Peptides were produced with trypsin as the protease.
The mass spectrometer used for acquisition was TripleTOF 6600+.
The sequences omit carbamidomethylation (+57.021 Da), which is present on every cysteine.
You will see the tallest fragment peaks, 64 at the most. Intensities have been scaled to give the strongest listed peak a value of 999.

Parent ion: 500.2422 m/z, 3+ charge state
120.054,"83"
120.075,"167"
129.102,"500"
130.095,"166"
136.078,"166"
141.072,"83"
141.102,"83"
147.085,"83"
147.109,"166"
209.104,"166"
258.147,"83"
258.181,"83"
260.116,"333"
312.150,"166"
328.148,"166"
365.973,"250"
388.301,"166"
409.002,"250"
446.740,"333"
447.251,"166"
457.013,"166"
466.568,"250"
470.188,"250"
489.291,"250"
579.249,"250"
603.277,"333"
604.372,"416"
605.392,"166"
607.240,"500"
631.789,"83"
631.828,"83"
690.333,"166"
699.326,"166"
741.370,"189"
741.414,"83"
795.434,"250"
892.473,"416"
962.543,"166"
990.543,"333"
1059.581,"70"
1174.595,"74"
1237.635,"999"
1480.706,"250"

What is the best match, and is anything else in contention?
TCHAHPTLSEAFK
Reliability: high, 99%

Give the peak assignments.
mz,ion
129.102,y(1)-H2O
446.740,y(8)^2+
470.188,b(4)
579.249,a(5)
603.277,b(11)^2+
607.240,b(5)
690.333,y(12)-H2O^2+
699.326,y(12)^2+
795.434,y(7)
892.473,y(8)
1237.635,y(11)